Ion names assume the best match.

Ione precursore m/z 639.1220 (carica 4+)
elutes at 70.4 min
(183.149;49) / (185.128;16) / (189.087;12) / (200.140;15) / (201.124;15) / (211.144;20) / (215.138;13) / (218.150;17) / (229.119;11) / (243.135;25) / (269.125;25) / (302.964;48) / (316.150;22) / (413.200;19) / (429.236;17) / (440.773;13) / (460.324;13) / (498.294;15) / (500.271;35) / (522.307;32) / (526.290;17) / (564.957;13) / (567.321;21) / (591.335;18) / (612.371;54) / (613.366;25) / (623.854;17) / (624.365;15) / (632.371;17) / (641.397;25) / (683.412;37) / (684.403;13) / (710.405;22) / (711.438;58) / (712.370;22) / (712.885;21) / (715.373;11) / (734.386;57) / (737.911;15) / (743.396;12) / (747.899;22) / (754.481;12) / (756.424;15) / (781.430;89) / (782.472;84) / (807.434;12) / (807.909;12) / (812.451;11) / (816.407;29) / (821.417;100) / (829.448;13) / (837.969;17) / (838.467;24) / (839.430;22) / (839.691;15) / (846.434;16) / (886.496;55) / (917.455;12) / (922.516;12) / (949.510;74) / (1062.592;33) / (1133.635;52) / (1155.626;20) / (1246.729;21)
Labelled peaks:
- 522.307: y4
- 734.386: y6
- 821.417: y7
- 949.510: y8
- 1062.592: y9
- 1133.635: y10
- 567.321: y10(2+)
- 1246.729: y11
- 623.854: y11(2+)
- 737.911: y13(2+)
- 781.430: y14(2+)
- 837.969: y15(2+)
- 886.496: y16(2+)
- 591.335: y16(3+)
- 612.371: b6
- 711.438: b7
- 782.472: b8
- 829.448: y15-NH3(2+)
- 754.481: a8
- 183.149: internal-PI-CO
- 185.128: internal-IA
- 200.140: internal-AK
- 201.124: internal-IS
- 211.144: internal-PI
- 215.138: internal-LE-CO
- 229.119: internal-EV
- 243.135: internal-LE
- 316.150: internal-ISD
- 413.200: internal-PISD
- 429.236: internal-ISDI
- 526.290: internal-PISDI
- 838.467: y15(2+) iso1
Putative IDs:
* VAAKLEVAPISDIIAIKSPDTFVR | high
Elemental formula: C117H197N29O34
Calculated mass: 2552.4578 Da
Error: +0.4 ppm
Bonds covered: 13 of 23
From protein: Electron transfer flavoprotein subunit alpha, mitochondrial (ETFA, P13804)
Taxon: Homo sapiens
Precursor neutral mass: 2552.459 Da
Order not shown by the fragments: V1-E6, D12-I13, P19-D20, T21-R24

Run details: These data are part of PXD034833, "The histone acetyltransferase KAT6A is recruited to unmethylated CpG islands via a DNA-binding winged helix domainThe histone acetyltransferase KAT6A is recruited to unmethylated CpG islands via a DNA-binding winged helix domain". The sample was obtained from Homo sapiens. Conditions of this sample: strain: HEK293; material: cells; extract: FLAG immunoprecipitation. Peptides were produced with trypsin as the protease. Instrument used: Q Exactive HF. Fragmentation used: HCD.